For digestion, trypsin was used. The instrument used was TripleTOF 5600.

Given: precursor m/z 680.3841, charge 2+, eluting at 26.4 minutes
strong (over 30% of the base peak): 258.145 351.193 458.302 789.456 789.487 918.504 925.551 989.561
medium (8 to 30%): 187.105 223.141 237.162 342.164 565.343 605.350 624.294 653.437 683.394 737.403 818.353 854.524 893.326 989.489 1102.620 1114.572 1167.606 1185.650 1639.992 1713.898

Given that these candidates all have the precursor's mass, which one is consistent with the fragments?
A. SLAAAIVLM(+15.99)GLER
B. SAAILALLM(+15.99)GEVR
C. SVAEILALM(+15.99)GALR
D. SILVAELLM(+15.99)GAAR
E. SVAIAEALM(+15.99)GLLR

SVAIAEALM(+15.99)GLLR, choice E.

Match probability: 99%
Annotated peaks: 187.11 [b2]; 258.15 [b3]; 351.19 [y6-NH3++]; 458.30 [y4]; 605.35 [y5]; 737.40 [b8-H2O]; 789.46 [y7]; 918.50 [y8]; 925.55 [y9-CH4SO]; 989.56 [y9]; 1102.62 [y10]; 1167.61 [b12-H2O]; 1185.65 [b12]